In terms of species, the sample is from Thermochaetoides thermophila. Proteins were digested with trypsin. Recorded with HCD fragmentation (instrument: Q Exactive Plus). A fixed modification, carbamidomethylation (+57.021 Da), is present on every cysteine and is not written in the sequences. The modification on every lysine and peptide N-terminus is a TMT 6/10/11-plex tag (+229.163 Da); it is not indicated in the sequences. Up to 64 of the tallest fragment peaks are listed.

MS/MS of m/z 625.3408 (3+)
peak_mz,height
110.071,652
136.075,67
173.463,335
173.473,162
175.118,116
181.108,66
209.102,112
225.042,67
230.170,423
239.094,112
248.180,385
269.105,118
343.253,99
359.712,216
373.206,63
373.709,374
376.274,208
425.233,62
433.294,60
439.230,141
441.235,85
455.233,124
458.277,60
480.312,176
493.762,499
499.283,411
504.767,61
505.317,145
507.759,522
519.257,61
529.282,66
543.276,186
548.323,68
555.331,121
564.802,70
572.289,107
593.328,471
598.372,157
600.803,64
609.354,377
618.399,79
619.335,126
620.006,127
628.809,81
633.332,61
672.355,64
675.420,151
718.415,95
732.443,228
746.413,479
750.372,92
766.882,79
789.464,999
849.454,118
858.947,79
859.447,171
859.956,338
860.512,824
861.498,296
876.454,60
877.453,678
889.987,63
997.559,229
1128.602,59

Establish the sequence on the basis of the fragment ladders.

The precursor sits at m/z 625.3408 with charge 3+, so the neutral mass is 1873.001 Da.

From a start of water plus a proton (19.018), the y ions read from the C-terminal end:
y1 376.274: +357.256 = K(+229.16)
y2 505.317: +129.043 = E
y3 618.399: +113.082 = L/I
y4 675.420: +57.021 = G
y5 732.443: +57.023 = G
y6 789.464: +57.021 = G
y8 997.559: +208.095 = tentatively A + H, order unknown
y9 1128.602: +131.043 = M
From the last y ion up to MH+: 745.41 = a gap (residues unknown)

The b-ion series, read from the N-terminus, with a start of 1.007 (one proton):
b1 343.253: +342.246 = L/I with the terminal +229.16
b2 480.312: +137.059 = H
b3 609.354: +129.042 = E
b4 746.413: +137.059 = H
b5 877.453: +131.040 = M

The steps fix LHEHM<208.095>GGGLEK, where a mass stands for residues that they leave open. Read L as L or I.

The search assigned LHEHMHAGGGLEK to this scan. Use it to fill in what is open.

208.095 = HA (calculated 208.096)
Peptide mass: 1873.003 Da (calculated).

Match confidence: 0.99
Fragment assignments: y1 at 376.27, y2 at 505.32, y3 at 618.40, y4 at 675.42, y5 at 732.44, y6 at 789.46, y8 at 997.56, y8++ at 499.28, y9 at 1128.60, y9++ at 564.80, y10++ at 633.33, b1 at 343.25, b2 at 480.31, b3 at 609.35, b4 at 746.41, b4++ at 373.71, b5 at 877.45, b5++ at 439.23, b6++ at 507.76, b7++ at 543.28, b10++ at 628.81, b5-H2O at 859.45, a4 at 718.42, a5 at 849.45, p-H2O+++ at 619.34, int HA-CO at 181.11, int HA at 209.10, int HM at 269.11, immonium H at 110.07, cleaved tag at 230.17